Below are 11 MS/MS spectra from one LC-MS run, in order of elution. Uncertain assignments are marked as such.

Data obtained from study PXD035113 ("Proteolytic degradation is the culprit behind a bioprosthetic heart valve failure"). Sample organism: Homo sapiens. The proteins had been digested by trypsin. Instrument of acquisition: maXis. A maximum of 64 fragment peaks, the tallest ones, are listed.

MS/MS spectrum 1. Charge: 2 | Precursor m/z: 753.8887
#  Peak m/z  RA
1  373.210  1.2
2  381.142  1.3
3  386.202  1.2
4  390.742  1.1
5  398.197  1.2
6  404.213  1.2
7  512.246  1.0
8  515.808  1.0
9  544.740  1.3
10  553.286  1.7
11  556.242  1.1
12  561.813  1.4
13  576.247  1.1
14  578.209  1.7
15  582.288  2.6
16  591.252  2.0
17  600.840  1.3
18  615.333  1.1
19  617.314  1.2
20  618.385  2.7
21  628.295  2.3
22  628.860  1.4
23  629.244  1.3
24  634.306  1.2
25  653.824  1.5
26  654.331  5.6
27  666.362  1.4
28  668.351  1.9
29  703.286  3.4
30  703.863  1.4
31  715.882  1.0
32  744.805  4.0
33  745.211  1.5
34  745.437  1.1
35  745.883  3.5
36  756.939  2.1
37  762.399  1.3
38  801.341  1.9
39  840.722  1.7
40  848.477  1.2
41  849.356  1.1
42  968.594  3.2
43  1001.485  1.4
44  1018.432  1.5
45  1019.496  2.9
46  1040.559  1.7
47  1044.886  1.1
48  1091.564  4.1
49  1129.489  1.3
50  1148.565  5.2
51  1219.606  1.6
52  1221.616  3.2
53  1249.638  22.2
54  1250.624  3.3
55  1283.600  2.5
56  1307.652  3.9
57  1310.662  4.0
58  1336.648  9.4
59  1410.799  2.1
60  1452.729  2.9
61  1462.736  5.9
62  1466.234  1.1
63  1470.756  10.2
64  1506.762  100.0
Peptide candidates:
  (cam)-ISTGGGETEETLKK, low, 40%
  something else, low, 60%
Explained peaks: 1506.762 [prec], 1249.638 [y12], 1336.648 [y13], 1148.565 [y11], 1091.564 [y10], 618.385 [y5], 1018.432 [b10], 398.197 [b4-H2O], 848.477 [y7], 512.246 [b6-H2O]

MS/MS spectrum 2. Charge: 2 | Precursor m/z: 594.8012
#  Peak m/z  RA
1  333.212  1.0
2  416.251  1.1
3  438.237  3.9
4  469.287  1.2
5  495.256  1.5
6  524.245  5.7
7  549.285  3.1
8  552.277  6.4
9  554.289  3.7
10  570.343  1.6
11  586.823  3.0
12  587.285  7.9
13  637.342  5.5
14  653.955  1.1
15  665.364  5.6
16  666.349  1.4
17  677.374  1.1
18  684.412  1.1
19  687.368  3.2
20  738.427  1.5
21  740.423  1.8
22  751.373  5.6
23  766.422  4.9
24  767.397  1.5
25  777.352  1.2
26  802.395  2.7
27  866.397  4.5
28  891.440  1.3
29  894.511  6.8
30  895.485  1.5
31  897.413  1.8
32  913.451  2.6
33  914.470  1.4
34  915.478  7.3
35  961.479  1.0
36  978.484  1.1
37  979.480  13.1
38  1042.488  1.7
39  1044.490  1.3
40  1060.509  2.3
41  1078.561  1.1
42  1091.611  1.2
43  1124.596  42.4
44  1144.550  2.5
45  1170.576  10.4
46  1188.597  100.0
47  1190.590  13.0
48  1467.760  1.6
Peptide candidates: none found

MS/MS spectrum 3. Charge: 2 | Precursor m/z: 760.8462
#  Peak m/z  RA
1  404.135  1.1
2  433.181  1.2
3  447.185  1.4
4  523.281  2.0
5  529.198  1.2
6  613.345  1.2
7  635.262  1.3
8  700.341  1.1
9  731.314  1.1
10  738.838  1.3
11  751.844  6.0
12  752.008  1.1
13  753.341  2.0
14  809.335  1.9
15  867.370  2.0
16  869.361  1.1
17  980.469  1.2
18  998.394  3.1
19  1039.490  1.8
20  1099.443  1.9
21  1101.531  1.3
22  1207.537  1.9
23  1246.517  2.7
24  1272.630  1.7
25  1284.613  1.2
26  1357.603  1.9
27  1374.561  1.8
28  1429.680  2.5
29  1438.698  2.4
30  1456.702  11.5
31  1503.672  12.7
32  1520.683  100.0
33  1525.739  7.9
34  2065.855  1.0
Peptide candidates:
  M(ox)REW(ox)FSETFQK, low, 40%
  something else, low, 60%
Explained peaks: 751.844 [prec-H2O++], 998.394 [b7], 1246.517 [b9], 523.281 [y4], 1099.443 [b8], 1374.561 [b10], 635.262 [b4], 433.181 [b3], 869.361 [b6]

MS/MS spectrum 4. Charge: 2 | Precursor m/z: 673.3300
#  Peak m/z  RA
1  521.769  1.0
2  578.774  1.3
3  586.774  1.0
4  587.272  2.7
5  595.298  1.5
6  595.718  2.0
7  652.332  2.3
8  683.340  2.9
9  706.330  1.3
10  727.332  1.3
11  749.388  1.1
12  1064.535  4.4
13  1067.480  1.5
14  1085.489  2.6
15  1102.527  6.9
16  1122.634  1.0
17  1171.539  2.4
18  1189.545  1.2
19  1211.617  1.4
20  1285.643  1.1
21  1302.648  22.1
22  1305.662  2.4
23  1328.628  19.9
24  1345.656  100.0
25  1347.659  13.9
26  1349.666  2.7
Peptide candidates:
  (carb)-LSPLGEEMRDR, very low, 35%
  something else, medium, 65%
Explained peaks: 1345.656 [prec], 1102.527 [y9], 1085.489 [y9-NH3], 1171.539 [b10], 706.330 [y5], 1189.545 [y10], 586.774 [y10-NH3++]

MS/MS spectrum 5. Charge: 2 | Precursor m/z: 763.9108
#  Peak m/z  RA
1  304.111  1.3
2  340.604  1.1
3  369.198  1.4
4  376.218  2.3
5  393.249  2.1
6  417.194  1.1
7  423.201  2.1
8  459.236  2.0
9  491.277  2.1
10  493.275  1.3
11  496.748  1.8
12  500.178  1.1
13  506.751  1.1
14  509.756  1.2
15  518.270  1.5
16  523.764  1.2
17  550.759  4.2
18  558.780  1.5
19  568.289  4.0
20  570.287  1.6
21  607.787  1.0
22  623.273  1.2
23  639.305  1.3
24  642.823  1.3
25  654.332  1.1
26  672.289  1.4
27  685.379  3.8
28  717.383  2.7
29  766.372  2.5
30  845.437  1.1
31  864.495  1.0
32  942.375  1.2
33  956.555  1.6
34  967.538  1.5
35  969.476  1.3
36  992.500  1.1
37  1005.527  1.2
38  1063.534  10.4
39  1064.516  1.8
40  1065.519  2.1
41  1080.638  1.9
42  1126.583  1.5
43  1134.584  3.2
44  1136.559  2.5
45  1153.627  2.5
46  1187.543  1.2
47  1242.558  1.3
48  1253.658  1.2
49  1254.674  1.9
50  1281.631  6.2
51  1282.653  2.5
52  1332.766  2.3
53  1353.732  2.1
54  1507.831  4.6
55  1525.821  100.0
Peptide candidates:
  AFRQPSSAFAAFVK, low, 60%
  something else, low, 40%
Explained peaks: 1063.534 [b10], 1281.631 [b12], 568.289 [y11-NH3++], 1134.584 [b11], 376.218 [y3-NH3], 393.249 [y3], 496.748 [b9++], 558.780 [b11-H2O++], 523.764 [b10-NH3++], 992.500 [b9], 845.437 [b8]

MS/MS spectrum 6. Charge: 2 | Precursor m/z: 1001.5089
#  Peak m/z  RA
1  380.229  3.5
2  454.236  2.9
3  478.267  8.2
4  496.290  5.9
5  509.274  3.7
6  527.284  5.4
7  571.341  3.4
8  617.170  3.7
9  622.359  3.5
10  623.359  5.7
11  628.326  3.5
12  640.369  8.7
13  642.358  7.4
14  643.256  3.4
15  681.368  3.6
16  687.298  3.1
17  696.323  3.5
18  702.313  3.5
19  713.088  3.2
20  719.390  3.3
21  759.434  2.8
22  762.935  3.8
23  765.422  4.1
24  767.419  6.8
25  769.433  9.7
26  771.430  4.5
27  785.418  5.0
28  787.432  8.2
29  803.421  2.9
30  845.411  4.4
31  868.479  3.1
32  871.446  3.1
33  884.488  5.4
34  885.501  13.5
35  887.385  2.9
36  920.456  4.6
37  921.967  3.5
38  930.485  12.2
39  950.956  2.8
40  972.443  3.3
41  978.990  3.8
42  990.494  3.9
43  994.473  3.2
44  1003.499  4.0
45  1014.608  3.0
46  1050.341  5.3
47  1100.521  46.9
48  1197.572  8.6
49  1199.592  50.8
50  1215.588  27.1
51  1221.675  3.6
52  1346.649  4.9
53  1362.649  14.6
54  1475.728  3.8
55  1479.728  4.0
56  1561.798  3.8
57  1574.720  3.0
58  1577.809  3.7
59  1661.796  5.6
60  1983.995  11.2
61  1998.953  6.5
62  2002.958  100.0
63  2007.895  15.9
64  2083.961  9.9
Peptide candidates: no reliable match

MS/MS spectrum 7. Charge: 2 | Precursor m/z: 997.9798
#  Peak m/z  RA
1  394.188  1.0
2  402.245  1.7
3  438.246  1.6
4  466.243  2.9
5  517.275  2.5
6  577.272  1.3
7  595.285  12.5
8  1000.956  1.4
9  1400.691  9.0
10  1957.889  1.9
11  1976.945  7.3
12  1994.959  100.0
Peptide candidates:
  THNLEPYFESFIN(deam)NLR, medium, 80%
  THNLEPYFESFINN(deam)LR, very low, 5%
Protein: Keratin, type II cytoskeletal 1 (KRT1, P04264)
Location: 224-239
Explained peaks, assuming the first: 1994.959 [prec], 595.285 [b5], 1400.691 [y11], 466.243 [b4], 517.275 [y4], 402.245 [y3], 438.246 [a4], 577.272 [b5-H2O]

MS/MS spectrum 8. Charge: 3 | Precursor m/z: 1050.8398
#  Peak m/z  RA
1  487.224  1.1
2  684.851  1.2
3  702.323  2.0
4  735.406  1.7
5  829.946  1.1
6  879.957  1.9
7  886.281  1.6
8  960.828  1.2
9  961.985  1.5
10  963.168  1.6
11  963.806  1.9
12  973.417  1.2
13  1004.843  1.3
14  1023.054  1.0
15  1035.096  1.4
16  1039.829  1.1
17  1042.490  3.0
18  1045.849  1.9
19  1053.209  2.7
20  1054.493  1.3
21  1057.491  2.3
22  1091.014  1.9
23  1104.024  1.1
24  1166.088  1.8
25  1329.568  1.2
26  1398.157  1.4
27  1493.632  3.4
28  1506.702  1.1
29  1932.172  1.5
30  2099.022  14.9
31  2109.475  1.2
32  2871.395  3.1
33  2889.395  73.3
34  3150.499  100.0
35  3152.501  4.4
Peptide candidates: none found

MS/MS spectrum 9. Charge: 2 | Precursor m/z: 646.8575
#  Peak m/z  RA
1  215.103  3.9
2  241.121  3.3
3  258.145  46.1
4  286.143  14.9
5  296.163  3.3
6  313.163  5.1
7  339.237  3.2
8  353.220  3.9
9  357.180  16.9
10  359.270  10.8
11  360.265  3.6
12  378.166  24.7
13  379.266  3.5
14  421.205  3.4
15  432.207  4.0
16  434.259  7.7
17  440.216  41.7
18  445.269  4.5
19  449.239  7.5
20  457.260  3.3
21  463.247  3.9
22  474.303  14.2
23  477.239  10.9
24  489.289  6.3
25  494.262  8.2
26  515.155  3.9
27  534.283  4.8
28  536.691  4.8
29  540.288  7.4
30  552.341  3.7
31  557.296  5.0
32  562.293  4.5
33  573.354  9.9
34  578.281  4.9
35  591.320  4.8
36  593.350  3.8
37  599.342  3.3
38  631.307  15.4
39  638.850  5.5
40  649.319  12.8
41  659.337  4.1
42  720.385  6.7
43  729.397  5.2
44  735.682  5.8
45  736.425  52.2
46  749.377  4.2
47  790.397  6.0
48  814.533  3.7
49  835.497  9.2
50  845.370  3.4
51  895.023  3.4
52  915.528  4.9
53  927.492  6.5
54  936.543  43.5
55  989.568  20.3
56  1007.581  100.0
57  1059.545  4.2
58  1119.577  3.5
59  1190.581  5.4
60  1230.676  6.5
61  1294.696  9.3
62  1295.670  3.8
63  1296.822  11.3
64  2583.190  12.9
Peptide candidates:
  (cam)-DLATVYVDVLK, low, 60%
  D(cam)LATVYVDVLK, very low, 10%
  something else, very low, 30%
Explained peaks, assuming the first: 1007.581 [y9], 736.425 [y6], 258.145 [a2], 936.543 [y8], 440.216 [b4-H2O], 378.166 [internal-YVD], 989.568 [y9-H2O], 357.180 [b3], 286.143 [b2], 474.303 [y4], 477.239 [internal-VYVD], 359.270 [y3], 573.354 [y5], 835.497 [y7], 557.296 [b5], 215.103 [internal-VD], 457.260 [y4-NH3]

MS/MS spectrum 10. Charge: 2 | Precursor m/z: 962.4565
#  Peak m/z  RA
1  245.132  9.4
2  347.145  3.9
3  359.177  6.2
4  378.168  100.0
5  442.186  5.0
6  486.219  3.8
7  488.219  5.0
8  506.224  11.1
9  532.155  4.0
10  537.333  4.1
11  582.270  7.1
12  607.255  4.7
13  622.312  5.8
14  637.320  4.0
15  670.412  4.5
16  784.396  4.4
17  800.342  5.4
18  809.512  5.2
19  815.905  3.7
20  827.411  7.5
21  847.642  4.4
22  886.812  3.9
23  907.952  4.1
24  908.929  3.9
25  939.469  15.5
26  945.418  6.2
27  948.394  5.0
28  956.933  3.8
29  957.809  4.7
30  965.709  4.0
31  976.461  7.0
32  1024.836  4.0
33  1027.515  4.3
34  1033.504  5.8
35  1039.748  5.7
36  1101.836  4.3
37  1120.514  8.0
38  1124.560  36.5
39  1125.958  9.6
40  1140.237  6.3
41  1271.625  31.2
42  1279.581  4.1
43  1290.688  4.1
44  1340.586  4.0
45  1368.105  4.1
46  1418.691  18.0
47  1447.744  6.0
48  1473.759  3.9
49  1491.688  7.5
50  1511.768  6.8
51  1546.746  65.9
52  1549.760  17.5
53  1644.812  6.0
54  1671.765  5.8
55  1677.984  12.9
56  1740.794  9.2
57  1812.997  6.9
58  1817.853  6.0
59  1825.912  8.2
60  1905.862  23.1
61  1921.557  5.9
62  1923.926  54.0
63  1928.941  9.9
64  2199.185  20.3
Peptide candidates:
  MSAQTHGLLGQFFQPFD, fairly high, 85%
  something else, very low, 15%
Share of listed intensity explained: 41%
Protein: Inter-alpha-trypsin inhibitor heavy chain H3 (ITIH3, Q06033)
Location: 802-818
Explained peaks: 378.168 [y3], 1546.746 [b14], 1124.560 [b11], 1271.625 [b12], 1418.691 [b13], 939.469 [b9], 506.224 [y4], 488.219 [y4-H2O]

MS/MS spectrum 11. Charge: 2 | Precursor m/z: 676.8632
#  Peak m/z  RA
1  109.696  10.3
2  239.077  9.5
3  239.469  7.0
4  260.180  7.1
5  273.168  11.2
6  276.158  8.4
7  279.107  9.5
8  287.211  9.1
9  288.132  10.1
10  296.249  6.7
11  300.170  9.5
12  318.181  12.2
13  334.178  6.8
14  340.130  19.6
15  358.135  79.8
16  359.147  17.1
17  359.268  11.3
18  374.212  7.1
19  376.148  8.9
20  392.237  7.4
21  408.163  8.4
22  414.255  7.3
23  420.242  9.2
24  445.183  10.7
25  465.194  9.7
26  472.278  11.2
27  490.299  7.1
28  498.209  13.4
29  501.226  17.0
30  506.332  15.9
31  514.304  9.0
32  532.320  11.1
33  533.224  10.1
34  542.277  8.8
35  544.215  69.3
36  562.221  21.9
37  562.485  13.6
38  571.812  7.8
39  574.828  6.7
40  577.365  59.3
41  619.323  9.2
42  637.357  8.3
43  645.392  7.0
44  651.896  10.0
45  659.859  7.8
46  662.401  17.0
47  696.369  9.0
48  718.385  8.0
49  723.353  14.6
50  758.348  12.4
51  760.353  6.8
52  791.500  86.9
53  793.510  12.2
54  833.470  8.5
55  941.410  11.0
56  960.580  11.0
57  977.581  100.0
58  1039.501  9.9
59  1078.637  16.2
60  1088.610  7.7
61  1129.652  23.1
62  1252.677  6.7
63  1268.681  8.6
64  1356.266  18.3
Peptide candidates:
  (carb)-GSSTWLTAFVLK, fairly high, 90%
Share of listed intensity explained: 51%
Protein: Complement C4-B (C4B, P0C0L5)
Location: 1073-1084
Explained peaks: 977.581 [y8], 791.500 [y7], 358.135 [b4-H2O], 544.215 [b5-H2O], 577.365 [y5], 562.221 [b5], 1078.637 [y9], 506.332 [y4], 758.348 [b7-H2O], 318.181 [internal-AFV], 359.268 [y3], 288.132 [internal-TW], 300.170 [internal-WL], 376.148 [b4], 1252.677 [y11], 574.828 [y10-NH3++]